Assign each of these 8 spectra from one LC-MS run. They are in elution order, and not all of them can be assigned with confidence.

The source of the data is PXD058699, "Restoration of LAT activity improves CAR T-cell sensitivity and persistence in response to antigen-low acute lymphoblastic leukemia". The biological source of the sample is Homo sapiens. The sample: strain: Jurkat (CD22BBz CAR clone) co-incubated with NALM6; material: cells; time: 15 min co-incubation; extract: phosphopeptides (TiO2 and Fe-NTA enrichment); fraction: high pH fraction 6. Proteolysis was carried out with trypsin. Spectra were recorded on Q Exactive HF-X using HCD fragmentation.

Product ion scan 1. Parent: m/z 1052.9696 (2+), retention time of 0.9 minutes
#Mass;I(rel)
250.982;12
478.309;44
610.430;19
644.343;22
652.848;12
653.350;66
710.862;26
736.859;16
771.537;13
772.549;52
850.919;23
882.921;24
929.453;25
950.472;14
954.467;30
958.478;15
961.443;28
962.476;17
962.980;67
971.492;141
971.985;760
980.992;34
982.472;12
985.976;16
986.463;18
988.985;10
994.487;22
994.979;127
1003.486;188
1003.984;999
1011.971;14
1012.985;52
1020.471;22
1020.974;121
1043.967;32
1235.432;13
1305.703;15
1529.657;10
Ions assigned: y4 478.31 | y5 +K[Label:2H(4)] 610.43 | y6 +R[Label:13C(6)] 772.55 | y10 1305.70 | y10(2+) 653.35 | y11(2+) +D 710.86 | y10-18(2+) 644.34 | y14-98(2+) 882.92 | b10-98 1235.43 | b12-98 1529.66 | p-98(2+) 1003.98 | p-64(2+) 1020.97 | p-18(2+) 1043.97
First choice: LEM[Oxidation]QS[Phospho]DEEC[Carbamidomethyl]DR[Label:13C(6)]K[Label:2H(4)]PLSR[Label:13C(6)]
Posterior probability: 0.85
Not ruled out: none

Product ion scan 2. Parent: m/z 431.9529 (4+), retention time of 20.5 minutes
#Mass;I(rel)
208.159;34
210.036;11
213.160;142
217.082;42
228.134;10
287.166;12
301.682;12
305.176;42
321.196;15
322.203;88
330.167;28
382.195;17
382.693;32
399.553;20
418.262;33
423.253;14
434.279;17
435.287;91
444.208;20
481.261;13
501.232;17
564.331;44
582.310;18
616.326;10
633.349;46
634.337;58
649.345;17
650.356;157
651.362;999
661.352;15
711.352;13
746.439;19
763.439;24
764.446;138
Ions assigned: y3 +YHR[Label:13C(6)] 481.26 | y4 +T 582.31 | y5 +E 711.35
First choice: AGDGS[Phospho]SVK[Label:2H(4)]EVETYHR[Label:13C(6)]
Posterior probability: 0.30
Not ruled out: AGDGSS[Phospho]VK[Label:2H(4)]EVETYHR[Label:13C(6)] 0.30

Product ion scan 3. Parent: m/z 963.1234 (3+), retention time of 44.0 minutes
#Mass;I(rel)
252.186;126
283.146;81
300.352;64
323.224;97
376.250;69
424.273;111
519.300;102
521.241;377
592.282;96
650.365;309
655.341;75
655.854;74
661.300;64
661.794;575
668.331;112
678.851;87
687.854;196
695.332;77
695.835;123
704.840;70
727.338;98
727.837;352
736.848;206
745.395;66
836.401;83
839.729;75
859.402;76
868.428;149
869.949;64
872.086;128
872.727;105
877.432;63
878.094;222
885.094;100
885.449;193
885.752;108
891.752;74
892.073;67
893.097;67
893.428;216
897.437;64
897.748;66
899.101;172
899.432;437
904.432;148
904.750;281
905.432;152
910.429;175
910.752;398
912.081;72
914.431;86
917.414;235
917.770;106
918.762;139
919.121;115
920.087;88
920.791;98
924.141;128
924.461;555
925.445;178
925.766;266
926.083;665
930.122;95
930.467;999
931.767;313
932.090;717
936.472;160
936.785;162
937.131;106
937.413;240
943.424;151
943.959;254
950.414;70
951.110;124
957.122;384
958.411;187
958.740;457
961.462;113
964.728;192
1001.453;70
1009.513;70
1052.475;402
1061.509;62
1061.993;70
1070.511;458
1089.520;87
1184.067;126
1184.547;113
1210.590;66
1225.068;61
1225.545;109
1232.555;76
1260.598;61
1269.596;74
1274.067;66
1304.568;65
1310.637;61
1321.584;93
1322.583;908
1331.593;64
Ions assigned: y2 +TK[Label:2H(4)] 252.19 | y3 +A 323.22 | y4 +T 424.27 | y6 +PE 650.37 | y9 +PSS[Phospho] 1001.45 | y22(2+) 1184.07 | b5 521.24 | b6 +A 592.28 | b8 +PF 836.40 | b10 +SE 1052.48 | b18(2+) 943.96 | b23(2+) 1232.56 | b9-18 905.43 | b21-98(2+) 1070.51 | b24-18(2+) 1274.07 | b25-98(2+) 1269.60 | p-98(3+) 930.47 | p-18(3+) 957.12
First choice: R[Label:13C(6)]GEGDAPFSEPGTTSTQR[Label:13C(6)]PSS[Phospho]PETATK[Label:2H(4)]
Posterior probability: 0.80
Not ruled out: R[Label:13C(6)]GEGDAPFSEPGTTSTQR[Label:13C(6)]PS[Phospho]SPETATK[Label:2H(4)] 0.10

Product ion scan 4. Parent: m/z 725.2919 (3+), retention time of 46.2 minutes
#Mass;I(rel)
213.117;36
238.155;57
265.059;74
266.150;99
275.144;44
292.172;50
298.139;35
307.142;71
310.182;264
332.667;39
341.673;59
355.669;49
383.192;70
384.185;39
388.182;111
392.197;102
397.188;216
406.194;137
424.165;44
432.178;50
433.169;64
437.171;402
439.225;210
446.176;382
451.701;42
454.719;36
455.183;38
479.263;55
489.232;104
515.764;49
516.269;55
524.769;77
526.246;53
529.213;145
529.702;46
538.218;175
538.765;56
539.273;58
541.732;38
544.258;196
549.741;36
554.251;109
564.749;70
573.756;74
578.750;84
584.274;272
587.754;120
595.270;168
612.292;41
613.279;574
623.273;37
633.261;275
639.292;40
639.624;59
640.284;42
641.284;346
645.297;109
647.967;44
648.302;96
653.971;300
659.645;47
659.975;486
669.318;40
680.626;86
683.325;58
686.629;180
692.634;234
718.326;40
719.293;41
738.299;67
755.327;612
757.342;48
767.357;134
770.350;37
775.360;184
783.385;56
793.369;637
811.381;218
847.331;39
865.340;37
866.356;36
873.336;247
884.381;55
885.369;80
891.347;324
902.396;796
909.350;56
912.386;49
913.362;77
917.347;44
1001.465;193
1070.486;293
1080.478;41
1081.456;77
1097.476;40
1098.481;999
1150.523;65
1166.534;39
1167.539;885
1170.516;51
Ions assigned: y2 +ER[Label:13C(6)] 310.18 | y3 +E 439.23 | y4 +D 554.25 | y5 +S 641.28 | y6 +N 755.33 | y7 +F 902.40 | y7(2+) 451.70 | y8 +V 1001.47 | y10(2+) +PS[Phospho] 633.26 | b2 +ER[Label:13C(6)] 292.17 | b4 +DH 544.26 | b7 +S[Phospho]PT 909.35 | b7(2+) 455.18 | y5-18 623.27 | y6-17 738.30 | y7-18 884.38 | y7-17 885.37 | y9-98 1070.49 | y10-98 1167.54 | y10-98(2+) 584.27 | y12-98(2+) 683.33 | b2-17 275.14 | b4-18 526.25 | b5-98 613.28 | b5-98(2+) 307.14 | b6-98(2+) 355.67 | b7-98 811.38 | b7-18 891.35 | b7-98(2+) 406.19 | b7-18(2+) 446.18 | b8-98(2+) 454.72 | b9-98(2+) 538.22 | b10-98(2+) 587.75 | p-98(3+) 692.63 | p-18(3+) 719.29 | int(S[Phospho]P) 265.06
First choice: ER[Label:13C(6)]DHS[Phospho]PTPS[Phospho]VFNSDEER[Label:13C(6)]
Posterior probability: 0.99
Not ruled out: none

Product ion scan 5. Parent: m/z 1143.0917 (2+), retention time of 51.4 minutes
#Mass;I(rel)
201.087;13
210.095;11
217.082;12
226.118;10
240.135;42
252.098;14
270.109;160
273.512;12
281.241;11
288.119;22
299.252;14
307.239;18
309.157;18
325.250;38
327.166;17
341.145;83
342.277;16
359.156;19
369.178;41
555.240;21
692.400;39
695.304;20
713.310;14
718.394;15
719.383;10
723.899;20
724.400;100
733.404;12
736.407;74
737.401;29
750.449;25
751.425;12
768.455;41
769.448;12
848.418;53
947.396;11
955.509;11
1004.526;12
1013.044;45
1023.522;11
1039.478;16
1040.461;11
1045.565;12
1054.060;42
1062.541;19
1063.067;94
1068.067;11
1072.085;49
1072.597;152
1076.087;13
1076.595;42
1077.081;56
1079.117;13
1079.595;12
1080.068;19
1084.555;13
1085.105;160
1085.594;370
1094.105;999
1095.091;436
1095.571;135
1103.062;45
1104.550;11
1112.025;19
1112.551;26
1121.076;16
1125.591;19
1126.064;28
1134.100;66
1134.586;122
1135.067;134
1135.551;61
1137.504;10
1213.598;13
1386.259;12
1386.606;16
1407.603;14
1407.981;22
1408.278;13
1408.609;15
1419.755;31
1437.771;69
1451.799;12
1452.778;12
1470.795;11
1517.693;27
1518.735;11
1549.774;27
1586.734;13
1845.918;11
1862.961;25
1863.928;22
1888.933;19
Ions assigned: y7 736.41 | y10 +GTE 1023.52 | y14 1437.77 | y14(2+) 719.38 | b2 +R[Label:13C(6)]R[Label:13C(6)] 325.25 | b5 +S[Phospho]IQ 733.40 | b6 +D 848.42 | b8 +LT 1062.54 | b13 1549.77 | y7-18 718.39 | y14-18 1419.76 | y18-98 1862.96 | y19-98(2+) 1013.04 | b2-18 307.24 | b6-98 750.45 | b13-98 1451.80 | p-98(2+) 1094.11 | p-18(2+) 1134.10 | p-17(2+) 1134.59 | int(GTE-18) 270.11 | int(GTE) 288.12
First choice: R[Label:13C(6)]R[Label:13C(6)]S[Phospho]IQDLTVTGTEPGQVSSR[Label:13C(6)]
Posterior probability: 0.40
Not ruled out: R[Label:13C(6)]R[Label:13C(6)]SIQDLT[Phospho]VTGTEPGQVSSR[Label:13C(6)] 0.20; R[Label:13C(6)]R[Label:13C(6)]SIQDLTVT[Phospho]GTEPGQVSSR[Label:13C(6)] 0.10

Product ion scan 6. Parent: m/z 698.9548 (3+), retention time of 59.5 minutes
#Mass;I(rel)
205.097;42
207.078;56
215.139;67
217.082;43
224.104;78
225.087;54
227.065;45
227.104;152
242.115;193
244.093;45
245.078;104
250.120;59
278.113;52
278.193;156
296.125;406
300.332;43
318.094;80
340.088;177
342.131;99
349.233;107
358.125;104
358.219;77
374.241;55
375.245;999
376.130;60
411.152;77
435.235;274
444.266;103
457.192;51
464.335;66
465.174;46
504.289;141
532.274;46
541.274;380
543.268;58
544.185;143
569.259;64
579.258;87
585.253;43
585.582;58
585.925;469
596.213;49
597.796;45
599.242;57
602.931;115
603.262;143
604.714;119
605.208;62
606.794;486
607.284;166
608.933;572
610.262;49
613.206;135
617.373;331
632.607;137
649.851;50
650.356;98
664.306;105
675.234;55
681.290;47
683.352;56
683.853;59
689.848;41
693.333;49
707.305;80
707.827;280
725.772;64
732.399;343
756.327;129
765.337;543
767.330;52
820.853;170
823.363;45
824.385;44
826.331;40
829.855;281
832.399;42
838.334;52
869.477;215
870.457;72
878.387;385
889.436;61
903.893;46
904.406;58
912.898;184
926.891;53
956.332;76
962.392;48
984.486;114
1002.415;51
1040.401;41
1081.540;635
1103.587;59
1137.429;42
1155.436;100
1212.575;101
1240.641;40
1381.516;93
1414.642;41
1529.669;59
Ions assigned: y2 +PR[Label:13C(6)] 278.19 | y3 +P 375.25 | y4 +E 504.29 | y5 +L 617.37 | y6 +D 732.40 | y7(2+) +H 435.24 | y8 +D 984.49 | y9 +P 1081.54 | y9(2+) 541.27 | y10 +M 1212.58 | y10(2+) 606.79 | y11(2+) +D 664.31 | y12 +S 1414.64 | y12(2+) 707.83 | y13 +D 1529.67 | y13(2+) 765.34 | y14(2+) +E 829.86 | y15(2+) +P 878.39 | y15(3+) 585.93 | b3 +TAS[Phospho] 340.09 | y3-17 358.22 | y9-18(2+) 532.27 | y13-18(2+) 756.33 | y14-18(2+) 820.85 | y16-98(2+) 912.90 | b3-98 242.12 | int(ED-28) 217.08 | int(ED-18) 227.07 | int(PE) 227.10 | int(ED) 245.08 | int(DSD) 318.09 | int(PED) 342.13 | int(PDHD) 465.17 | int(PEDSDM) 675.23 | int(PDHDLE) 707.31
First choice: TAS[Phospho]PEDSDMPDHDLEPPR[Label:13C(6)]
Posterior probability: 0.95
Not ruled out: none

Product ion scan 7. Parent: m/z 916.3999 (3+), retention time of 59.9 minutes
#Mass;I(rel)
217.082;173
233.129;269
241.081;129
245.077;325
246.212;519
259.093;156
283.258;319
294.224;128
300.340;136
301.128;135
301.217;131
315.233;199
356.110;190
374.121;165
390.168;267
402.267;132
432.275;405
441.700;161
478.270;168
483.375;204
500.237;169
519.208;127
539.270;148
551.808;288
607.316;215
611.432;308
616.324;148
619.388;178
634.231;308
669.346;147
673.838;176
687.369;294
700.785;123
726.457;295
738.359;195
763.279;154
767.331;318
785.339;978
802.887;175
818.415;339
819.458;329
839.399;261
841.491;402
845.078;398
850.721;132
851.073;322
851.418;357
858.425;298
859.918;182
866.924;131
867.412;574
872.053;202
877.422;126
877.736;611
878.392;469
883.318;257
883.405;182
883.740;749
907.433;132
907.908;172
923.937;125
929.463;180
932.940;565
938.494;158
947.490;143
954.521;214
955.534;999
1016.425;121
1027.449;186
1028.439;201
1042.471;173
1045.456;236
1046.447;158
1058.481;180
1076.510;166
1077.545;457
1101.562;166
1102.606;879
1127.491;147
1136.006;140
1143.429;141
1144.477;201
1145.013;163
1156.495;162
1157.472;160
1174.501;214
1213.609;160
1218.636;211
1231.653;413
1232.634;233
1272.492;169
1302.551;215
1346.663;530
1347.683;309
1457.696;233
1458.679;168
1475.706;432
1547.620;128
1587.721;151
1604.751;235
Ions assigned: y2 +K[Label:2H(4)]K[Label:2H(4)] 283.26 | y4 +SI 483.38 | y5 +Q 611.43 | y6 +D 726.46 | y7 +D 841.49 | y8 +N 955.53 | y8(2+) 478.27 | y9 +F 1102.61 | y9(2+) 551.81 | y10 +E 1231.65 | y10(2+) 616.32 | y11 +D 1346.66 | y11(2+) 673.84 | y12 +E 1475.71 | y12(2+) 738.36 | y13 +E 1604.75 | y13(2+) 802.89 | y15(2+) +PY 932.94 | b2 +K[Label:2H(4)]L 246.21 | b4 +S[Phospho]S 500.24 | b7 +S[Phospho]SE 883.32 | b9 +PY 1143.43 | b10 +E 1272.49 | y8-17 938.49 | y10-18 1213.61 | y10-18(2+) 607.32 | y12-18 1457.70 | y12-17 1458.68 | y13-17 1587.72 | y15-18(2+) 923.94 | b3-98 315.23 | b4-98 402.27 | b7-98 785.34 | b8-98(2+) 441.70 | b9-98 1045.46 | b10-98 1174.50 | b13-98 1547.62 | p-98(3+) 883.74 | int(SE) 217.08 | int(EE-18) 241.08 | int(ED) 245.08 | int(EE) 259.09 | int(EED-18) 356.11 | int(EED) 374.12 | int(EPY) 390.17 | int(EPYE) 519.21 | int(PYEEDE) 763.28
First choice: K[Label:2H(4)]LS[Phospho]SS[Phospho]SEPYEEDEFNDDQSIK[Label:2H(4)]K[Label:2H(4)]
Posterior probability: 0.30
Not ruled out: K[Label:2H(4)]LS[Phospho]SSS[Phospho]EPYEEDEFNDDQSIK[Label:2H(4)]K[Label:2H(4)] 0.25; K[Label:2H(4)]LSS[Phospho]S[Phospho]SEPYEEDEFNDDQSIK[Label:2H(4)]K[Label:2H(4)] 0.15; K[Label:2H(4)]LSS[Phospho]SS[Phospho]EPYEEDEFNDDQSIK[Label:2H(4)]K[Label:2H(4)] 0.10

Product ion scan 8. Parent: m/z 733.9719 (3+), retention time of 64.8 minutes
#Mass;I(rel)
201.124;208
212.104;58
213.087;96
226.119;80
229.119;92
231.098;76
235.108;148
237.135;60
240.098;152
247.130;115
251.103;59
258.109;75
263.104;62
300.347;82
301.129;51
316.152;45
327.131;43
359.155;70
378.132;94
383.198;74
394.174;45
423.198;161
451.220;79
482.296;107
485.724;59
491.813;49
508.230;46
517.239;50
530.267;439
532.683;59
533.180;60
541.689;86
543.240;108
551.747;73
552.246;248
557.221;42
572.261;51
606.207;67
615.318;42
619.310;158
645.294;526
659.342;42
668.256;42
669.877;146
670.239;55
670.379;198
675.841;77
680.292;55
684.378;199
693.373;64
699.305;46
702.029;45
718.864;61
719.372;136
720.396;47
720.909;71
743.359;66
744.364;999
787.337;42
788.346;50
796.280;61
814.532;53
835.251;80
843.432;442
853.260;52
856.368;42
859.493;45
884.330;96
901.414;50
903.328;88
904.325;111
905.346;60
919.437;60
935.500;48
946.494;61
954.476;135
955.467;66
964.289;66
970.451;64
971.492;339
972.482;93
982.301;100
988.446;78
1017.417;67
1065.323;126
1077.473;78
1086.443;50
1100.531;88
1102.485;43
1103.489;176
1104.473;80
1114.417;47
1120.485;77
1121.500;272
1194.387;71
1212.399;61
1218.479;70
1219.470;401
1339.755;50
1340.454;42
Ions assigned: y3 +SDR[Label:13C(6)] 383.20 | y4 +F 530.27 | y5 +D 645.29 | y6 +V 744.36 | y7 +V 843.43 | y8 +Q 971.49 | y9 +E 1100.53 | b2-18 212.10 | b2-17 213.09 | b7-17 853.26 | b8-17 982.30 | b9-18(2+) 541.69 | b10-17 1212.40 | b10-18(2+) 606.21 | b11-17 1340.45 | b11-18(2+) 670.24 | int(TEQ) 359.16
First choice: QTR[Label:13C(6)]S[Phospho]S[Phospho]GSETEQVVDFSDR[Label:13C(6)]
Posterior probability: 0.25
Not ruled out: QTR[Label:13C(6)]SS[Phospho]GS[Phospho]ETEQVVDFSDR[Label:13C(6)] 0.20; QTR[Label:13C(6)]S[Phospho]SGS[Phospho]ETEQVVDFSDR[Label:13C(6)] 0.15; QT[Phospho]R[Label:13C(6)]SS[Phospho]GSETEQVVDFSDR[Label:13C(6)] 0.10